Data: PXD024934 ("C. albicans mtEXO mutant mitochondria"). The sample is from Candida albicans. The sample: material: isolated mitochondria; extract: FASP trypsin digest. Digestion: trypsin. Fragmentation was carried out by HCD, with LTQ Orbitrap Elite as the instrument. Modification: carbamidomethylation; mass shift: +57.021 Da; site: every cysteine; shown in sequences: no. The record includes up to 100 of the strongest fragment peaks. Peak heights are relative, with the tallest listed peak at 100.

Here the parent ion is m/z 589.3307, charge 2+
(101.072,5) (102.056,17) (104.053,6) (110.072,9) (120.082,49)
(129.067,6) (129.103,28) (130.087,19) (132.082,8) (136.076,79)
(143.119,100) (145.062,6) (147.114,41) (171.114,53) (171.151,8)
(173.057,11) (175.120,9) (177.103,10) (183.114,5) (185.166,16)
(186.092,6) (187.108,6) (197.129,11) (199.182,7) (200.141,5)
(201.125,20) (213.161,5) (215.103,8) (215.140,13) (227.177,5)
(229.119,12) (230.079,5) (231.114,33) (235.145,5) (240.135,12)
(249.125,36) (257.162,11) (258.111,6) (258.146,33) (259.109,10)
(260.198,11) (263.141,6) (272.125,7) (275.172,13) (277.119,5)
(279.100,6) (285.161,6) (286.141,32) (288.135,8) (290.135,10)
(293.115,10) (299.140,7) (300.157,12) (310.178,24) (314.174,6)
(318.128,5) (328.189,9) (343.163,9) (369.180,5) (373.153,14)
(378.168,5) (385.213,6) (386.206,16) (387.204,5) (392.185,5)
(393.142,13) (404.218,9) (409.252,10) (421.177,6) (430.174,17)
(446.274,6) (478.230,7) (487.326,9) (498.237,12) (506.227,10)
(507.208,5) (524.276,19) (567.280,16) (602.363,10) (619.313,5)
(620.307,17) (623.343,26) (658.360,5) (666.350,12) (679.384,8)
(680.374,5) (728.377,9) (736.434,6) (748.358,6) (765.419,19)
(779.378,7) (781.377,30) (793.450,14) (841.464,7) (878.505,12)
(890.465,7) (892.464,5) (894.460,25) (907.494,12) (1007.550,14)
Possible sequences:
- AVELYDNIIK (confidence 99%)
Modifications: none
Chemical formula: C54H88N12O17
Precursor neutral mass: 1176.647 Da
Order not shown by the fragments: A1-V2, Y5-D6, N7-I8
Assigned peaks: 147.114 -> y1 +K | 260.198 -> y2 +I | 487.326 -> y4 +NI | 765.419 -> y6 +YD | 878.505 -> y7 +L | 1007.550 -> y8 +E | 171.114 -> b2 +AV | 300.157 -> b3 +E | 129.103 -> y1-H2O | 130.087 -> y1-NH3 | 143.119 -> a2 | 343.163 -> internal DNI | 392.185 -> internal LYD | 393.142 -> internal YDN | 506.227 -> internal LYDN | 102.056 -> immonium E | 136.076 -> immonium Y